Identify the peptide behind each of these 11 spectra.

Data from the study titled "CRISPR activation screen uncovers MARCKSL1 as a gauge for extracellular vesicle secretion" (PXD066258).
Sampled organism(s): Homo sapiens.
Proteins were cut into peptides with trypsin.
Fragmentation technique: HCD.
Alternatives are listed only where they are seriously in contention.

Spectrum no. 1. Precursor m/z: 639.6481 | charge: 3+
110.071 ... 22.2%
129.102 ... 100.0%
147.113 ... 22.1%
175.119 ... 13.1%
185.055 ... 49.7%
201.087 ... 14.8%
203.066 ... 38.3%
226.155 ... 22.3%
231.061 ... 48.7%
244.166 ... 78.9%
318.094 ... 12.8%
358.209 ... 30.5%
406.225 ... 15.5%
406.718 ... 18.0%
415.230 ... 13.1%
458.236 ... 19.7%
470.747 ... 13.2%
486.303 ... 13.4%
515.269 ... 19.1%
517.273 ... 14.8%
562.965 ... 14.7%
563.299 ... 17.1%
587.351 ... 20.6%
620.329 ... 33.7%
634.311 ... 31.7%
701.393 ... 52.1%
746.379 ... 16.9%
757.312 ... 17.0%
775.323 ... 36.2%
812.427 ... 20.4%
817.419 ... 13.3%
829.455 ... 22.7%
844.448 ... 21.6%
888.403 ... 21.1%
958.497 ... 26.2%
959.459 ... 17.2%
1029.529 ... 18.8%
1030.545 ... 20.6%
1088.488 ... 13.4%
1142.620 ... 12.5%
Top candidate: DDSNNKTLAEQNTKNPK, 0.99
Share of listed intensity explained: 75%; Organism: Homo sapiens
Marked peaks:
* 147.113 = y1
* 244.166 = y2
* 358.209 = y3
* 486.303 = y4
* 587.351 = y5
* 701.393 = y6
* 829.455 = y7
* 415.230 = y7++
* 958.497 = y8
* 1029.529 = y9
* 515.269 = y9++
* 1142.620 = y10
* 562.965 = y15+++
* 231.061 = b2
* 318.094 = b3
* 775.323 = b7
* 888.403 = b8
* 1088.488 = b10
* 129.102 = y1-H2O
* 226.155 = y2-H2O
* 812.427 = y7-NH3
* 406.225 = y7-H2O++
* 406.718 = y7-NH3++
* 470.747 = y8-H2O++
* 563.299 = y10-NH3++
* 757.312 = b7-H2O
* 203.066 = a2
* 201.087 = AE internal
* 458.236 = NNKT internal

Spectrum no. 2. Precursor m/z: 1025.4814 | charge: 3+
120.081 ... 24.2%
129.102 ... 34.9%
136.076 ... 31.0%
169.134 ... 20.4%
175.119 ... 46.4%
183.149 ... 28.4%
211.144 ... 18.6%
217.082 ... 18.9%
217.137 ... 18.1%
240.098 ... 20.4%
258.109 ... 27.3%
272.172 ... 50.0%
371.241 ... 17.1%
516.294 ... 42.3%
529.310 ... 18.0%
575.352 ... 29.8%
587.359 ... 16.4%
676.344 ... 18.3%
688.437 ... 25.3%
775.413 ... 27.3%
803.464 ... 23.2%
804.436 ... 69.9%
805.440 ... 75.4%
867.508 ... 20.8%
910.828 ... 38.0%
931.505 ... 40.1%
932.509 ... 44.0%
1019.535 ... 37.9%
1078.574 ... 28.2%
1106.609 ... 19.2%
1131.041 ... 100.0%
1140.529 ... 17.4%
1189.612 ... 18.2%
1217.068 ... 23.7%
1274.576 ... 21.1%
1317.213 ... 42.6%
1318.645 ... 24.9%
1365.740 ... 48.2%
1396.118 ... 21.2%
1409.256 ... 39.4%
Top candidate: MLSELKDEYDDLAESEQFGVVM(ox)GTVPR, 0.90
Share of listed intensity explained: 33%; Organism: Homo sapiens
Marked peaks:
* 175.119 = y1
* 272.172 = y2
* 371.241 = y3
* 529.310 = y5
* 676.344 = y6
* 775.413 = y7
* 931.505 = y9
* 1078.574 = y10
* 867.508 = y9-CH4SO
* 1189.612 = y11-NH3
* 1318.645 = y12-NH3
* 217.137 = a2
* 120.081 = immonium F
* 136.076 = immonium Y
* 932.509 = y9 M+1

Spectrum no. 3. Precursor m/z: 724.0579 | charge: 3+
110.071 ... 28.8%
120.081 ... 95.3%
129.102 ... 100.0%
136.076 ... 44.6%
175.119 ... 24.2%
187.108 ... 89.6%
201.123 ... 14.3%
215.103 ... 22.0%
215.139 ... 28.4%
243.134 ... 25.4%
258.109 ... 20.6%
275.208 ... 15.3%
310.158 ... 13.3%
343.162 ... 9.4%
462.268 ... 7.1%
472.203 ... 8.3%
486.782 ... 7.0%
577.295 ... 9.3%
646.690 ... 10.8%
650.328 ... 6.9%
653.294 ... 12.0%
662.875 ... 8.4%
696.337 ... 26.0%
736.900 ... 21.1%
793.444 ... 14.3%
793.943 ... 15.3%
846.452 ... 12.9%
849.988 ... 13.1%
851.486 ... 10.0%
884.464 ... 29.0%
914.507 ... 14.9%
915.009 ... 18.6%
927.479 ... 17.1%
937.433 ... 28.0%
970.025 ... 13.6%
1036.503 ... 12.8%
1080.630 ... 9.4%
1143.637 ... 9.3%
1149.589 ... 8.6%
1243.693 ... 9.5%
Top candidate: DVQELLTQYTKFAQMVKK, 0.99
Share of listed intensity explained: 70%; Organism: Homo sapiens
Marked peaks:
* 275.208 = y2
* 851.486 = y7
* 1080.630 = y9
* 1243.693 = y10
* 736.900 = y12++
* 793.444 = y13++
* 849.988 = y14++
* 914.507 = y15++
* 215.103 = b2
* 343.162 = b3
* 472.203 = b4
* 927.479 = b8
* 129.102 = y1-H2O
* 970.025 = y16-NH3++
* 187.108 = a2
* 215.139 = LT internal
* 243.134 = EL internal
* 258.109 = QE internal
* 120.081 = immonium F
* 136.076 = immonium Y
* 793.943 = y13++ M+1
* 915.009 = y15++ M+1

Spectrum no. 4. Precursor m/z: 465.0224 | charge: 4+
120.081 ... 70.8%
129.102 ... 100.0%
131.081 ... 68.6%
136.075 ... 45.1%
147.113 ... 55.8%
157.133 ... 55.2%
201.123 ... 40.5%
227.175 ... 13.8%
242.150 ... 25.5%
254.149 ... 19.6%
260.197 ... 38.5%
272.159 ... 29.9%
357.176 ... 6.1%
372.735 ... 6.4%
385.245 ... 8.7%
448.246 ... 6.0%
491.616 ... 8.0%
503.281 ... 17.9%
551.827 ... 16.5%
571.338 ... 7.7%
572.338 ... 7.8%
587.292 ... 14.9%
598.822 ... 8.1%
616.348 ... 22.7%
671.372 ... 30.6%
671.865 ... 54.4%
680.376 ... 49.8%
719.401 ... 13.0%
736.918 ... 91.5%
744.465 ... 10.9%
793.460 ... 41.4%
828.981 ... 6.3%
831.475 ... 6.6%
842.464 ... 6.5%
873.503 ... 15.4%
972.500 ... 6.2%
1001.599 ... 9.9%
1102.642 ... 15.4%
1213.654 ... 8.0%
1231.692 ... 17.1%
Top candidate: LSALLQETKELKNEIK, 0.99
Share of listed intensity explained: 70%; Organism: Homo sapiens
Marked peaks:
* 147.113 = y1
* 260.197 = y2
* 503.281 = y4
* 744.465 = y6
* 372.735 = y6++
* 873.503 = y7
* 1001.599 = y8
* 1102.642 = y9
* 551.827 = y9++
* 1231.692 = y10
* 616.348 = y10++
* 680.376 = y11++
* 736.918 = y12++
* 491.616 = y12+++
* 793.460 = y13++
* 828.981 = y14++
* 201.123 = b2
* 272.159 = b3
* 385.245 = b4
* 129.102 = y1-H2O
* 671.372 = y11-H2O++
* 671.865 = y11-NH3++
* 254.149 = b3-H2O
* 227.175 = LL internal
* 242.150 = LQ internal
* 357.176 = NEI internal

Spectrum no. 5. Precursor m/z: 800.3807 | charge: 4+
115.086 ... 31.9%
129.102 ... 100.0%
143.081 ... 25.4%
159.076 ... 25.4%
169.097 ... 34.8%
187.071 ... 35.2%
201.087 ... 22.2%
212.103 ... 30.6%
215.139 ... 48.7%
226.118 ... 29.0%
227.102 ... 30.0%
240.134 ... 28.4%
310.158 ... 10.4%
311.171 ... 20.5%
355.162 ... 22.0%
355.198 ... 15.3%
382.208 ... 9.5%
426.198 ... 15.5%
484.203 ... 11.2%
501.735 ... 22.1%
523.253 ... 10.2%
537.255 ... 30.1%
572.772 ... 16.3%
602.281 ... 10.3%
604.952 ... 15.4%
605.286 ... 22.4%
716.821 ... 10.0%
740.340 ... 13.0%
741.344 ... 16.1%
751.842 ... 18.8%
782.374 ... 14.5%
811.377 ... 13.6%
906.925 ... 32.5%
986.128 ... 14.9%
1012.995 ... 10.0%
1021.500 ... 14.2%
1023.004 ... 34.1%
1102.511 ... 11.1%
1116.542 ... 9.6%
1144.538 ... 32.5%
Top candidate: EIPQAERYQEAAPNVANNTGPHAASC(cam)FGAK, 0.90
Share of listed intensity explained: 41%; Organism: Homo sapiens
Marked peaks:
* 740.340 = y7
* 811.377 = y8
* 1102.511 = y11
* 602.281 = y12++
* 751.842 = y15++
* 906.925 = y18++
* 604.952 = y18+++
* 986.128 = y28+++
* 129.102 = y1-H2O
* 215.139 = a2
* 240.134 = AAP internal
* 311.171 = PNV internal
* 382.208 = APNV internal
* 426.198 = PQAE internal
* 605.286 = y18+++ M+1

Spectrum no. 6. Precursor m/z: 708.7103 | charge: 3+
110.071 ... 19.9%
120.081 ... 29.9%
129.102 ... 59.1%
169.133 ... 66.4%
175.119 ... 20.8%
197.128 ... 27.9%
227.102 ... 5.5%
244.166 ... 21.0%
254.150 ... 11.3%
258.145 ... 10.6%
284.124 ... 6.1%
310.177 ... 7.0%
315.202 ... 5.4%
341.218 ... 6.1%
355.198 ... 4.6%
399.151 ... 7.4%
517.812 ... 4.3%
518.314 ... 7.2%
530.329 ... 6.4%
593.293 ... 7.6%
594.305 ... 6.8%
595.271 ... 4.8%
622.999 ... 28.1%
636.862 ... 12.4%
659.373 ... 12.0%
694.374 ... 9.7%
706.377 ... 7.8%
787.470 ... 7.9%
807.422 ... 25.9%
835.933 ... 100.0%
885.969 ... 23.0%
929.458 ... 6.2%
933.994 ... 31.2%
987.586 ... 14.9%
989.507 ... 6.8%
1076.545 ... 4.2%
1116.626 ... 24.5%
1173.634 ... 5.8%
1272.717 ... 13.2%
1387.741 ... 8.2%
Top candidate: KLNELESDLTFKIGPEYK, 0.90
Share of listed intensity explained: 19%; Organism: Homo sapiens
Marked peaks:
* 310.177 = y2
* 593.293 = y5
* 706.377 = y6
* 929.458 = b8
* 989.507 = b17++
* 129.102 = y1-H2O
* 355.198 = b6-H2O++
* 120.081 = immonium F
Further peaks fit a co-eluting peptide: SGLPVGPENGVELSKEELIR, 3+, precursor 708.38. Ions: y1 175.119, b3 258.145, y4 530.329, y5 659.373, y6 787.470, y8 987.586, y9 1116.626, y11 1272.717

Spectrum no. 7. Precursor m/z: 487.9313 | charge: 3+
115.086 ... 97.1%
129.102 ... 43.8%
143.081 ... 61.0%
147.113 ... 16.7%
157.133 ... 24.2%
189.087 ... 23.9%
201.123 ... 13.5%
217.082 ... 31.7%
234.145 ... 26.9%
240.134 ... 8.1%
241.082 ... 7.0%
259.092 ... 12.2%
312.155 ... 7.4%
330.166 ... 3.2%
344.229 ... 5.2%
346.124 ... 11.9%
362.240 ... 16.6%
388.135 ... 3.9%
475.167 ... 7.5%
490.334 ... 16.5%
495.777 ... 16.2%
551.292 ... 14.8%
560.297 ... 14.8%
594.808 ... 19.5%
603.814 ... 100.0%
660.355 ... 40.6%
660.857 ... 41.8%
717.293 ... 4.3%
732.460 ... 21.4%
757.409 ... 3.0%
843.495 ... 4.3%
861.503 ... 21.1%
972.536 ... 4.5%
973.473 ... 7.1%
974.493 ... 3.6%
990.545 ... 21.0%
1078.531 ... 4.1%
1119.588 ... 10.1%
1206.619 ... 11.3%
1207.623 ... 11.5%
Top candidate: AALSEEELEKKSK, 0.99
Share of listed intensity explained: 93%; Organism: Homo sapiens
Marked peaks:
* 147.113 = y1
* 234.145 = y2
* 362.240 = y3
* 490.334 = y4
* 732.460 = y6
* 861.503 = y7
* 990.545 = y8
* 495.777 = y8++
* 1119.588 = y9
* 560.297 = y9++
* 1206.619 = y10
* 603.814 = y10++
* 660.355 = y11++
* 143.081 = b2
* 129.102 = y1-H2O
* 344.229 = y3-H2O
* 843.495 = y7-H2O
* 972.536 = y8-H2O
* 551.292 = y9-H2O++
* 594.808 = y10-H2O++
* 115.086 = a2
* 189.087 = SE-CO internal
* 201.123 = LS internal
* 217.082 = SE internal
* 241.082 = EE-H2O internal
* 259.092 = EE internal
* 312.155 = LSE-H2O internal
* 330.166 = LSE internal
* 346.124 = SEE internal
* 388.135 = EEE internal
* 475.167 = SEEE internal
* 660.857 = y11++ M+1
* 1207.623 = y10 M+1

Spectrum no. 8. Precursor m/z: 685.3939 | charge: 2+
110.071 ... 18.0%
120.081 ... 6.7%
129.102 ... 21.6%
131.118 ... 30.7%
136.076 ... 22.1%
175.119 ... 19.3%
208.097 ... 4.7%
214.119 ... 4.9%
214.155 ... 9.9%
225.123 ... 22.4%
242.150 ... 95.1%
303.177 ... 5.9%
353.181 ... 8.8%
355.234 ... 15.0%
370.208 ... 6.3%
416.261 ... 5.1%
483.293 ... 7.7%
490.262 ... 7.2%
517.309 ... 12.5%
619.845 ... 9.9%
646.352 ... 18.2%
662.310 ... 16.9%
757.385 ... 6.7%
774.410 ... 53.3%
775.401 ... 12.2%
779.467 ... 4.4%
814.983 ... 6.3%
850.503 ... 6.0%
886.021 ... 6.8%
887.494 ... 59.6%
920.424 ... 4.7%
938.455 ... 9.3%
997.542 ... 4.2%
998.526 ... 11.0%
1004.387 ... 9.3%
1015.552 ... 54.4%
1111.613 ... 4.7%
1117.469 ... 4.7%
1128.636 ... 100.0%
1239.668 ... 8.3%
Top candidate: IQLQIQETLQR, 0.99
Share of listed intensity explained: 72%; Organism: Homo sapiens
Marked peaks:
* 175.119 = y1
* 303.177 = y2
* 416.261 = y3
* 517.309 = y4
* 646.352 = y5
* 774.410 = y6
* 887.494 = y7
* 1015.552 = y8
* 1128.636 = y9
* 242.150 = b2
* 355.234 = b3
* 483.293 = b4
* 757.385 = y6-NH3
* 997.542 = y8-H2O
* 998.526 = y8-NH3
* 1111.613 = y9-NH3
* 1239.668 = y10-NH3
* 619.845 = y10-H2O++
* 225.123 = b2-NH3
* 214.155 = a2
* 370.208 = QLQ internal

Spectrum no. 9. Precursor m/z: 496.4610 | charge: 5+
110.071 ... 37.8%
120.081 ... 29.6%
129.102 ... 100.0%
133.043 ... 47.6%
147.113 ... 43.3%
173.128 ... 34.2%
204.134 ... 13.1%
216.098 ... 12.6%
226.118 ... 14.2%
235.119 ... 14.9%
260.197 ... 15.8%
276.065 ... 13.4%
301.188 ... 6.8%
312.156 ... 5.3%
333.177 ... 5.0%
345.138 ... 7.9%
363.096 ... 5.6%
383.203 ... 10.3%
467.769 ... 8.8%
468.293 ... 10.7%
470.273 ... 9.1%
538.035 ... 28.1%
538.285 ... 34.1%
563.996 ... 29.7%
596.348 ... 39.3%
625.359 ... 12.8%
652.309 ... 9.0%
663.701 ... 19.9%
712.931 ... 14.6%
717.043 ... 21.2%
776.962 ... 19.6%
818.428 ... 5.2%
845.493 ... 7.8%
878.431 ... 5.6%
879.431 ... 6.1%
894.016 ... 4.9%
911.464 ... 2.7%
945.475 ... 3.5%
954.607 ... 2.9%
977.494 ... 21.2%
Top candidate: ESLC(cam)DSPHQNLSRPLLENKLK, 0.99
Share of listed intensity explained: 58%; Organism: Homo sapiens
Marked peaks:
* 147.113 = y1
* 260.197 = y2
* 954.607 = y8
* 712.931 = y12++
* 776.962 = y13++
* 845.493 = y14++
* 563.996 = y14+++
* 894.016 = y15++
* 596.348 = y15+++
* 625.359 = y16+++
* 663.701 = y17+++
* 717.043 = y18+++
* 129.102 = y1-H2O
* 312.156 = b3-H2O
* 363.096 = C(cam)DS internal
* 110.071 = immonium H
* 133.043 = immonium C(cam)

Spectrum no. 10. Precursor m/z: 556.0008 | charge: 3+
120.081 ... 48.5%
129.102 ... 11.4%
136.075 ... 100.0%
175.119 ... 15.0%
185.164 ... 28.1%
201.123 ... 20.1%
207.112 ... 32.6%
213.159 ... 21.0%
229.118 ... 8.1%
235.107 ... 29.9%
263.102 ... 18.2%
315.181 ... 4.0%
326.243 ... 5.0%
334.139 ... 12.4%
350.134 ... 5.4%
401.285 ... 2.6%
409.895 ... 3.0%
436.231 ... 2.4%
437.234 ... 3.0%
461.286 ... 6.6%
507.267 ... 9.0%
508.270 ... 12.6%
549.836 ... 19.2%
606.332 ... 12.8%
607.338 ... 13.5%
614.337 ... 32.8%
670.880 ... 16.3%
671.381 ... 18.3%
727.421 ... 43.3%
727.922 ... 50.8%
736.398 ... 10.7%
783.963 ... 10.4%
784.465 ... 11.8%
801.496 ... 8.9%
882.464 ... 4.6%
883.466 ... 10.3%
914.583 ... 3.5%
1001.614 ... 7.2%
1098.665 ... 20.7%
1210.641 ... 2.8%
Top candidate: VLLLPLERDSELLR, 0.90
Share of listed intensity explained: 37%; Organism: Homo sapiens
Marked peaks:
* 175.119 = y1
* 401.285 = y3
* 614.337 = y10++
* 670.880 = y11++
* 727.421 = y12++
* 783.963 = y13++
* 213.159 = b2
* 326.243 = b3
* 436.231 = y7-NH3++
* 1210.641 = y10-NH3
* 185.164 = a2
* 671.381 = y11++ M+1
* 727.922 = y12++ M+1
* 784.465 = y13++ M+1

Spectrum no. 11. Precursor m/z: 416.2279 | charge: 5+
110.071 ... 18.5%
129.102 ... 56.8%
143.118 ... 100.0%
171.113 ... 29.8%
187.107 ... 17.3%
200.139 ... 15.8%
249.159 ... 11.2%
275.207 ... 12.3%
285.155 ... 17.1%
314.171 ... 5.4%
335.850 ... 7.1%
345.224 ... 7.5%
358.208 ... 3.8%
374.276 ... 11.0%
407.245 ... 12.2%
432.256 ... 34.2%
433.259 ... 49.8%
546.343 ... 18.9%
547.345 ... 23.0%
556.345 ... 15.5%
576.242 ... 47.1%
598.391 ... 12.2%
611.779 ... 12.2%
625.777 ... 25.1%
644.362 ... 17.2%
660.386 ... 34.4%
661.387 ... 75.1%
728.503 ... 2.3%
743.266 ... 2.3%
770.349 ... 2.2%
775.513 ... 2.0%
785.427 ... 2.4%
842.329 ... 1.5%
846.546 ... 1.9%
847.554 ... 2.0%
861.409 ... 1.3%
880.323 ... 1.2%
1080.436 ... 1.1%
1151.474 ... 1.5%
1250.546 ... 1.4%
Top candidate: VGLTHTMEHEDVIQIVKK, 0.90
Share of listed intensity explained: 20%; Organism: Homo sapiens
Marked peaks:
* 275.207 = y2
* 374.276 = y3
* 728.503 = y6
* 1250.546 = b11
* 625.777 = b11++
* 598.391 = y5-NH3
* 129.102 = a2
* 110.071 = immonium H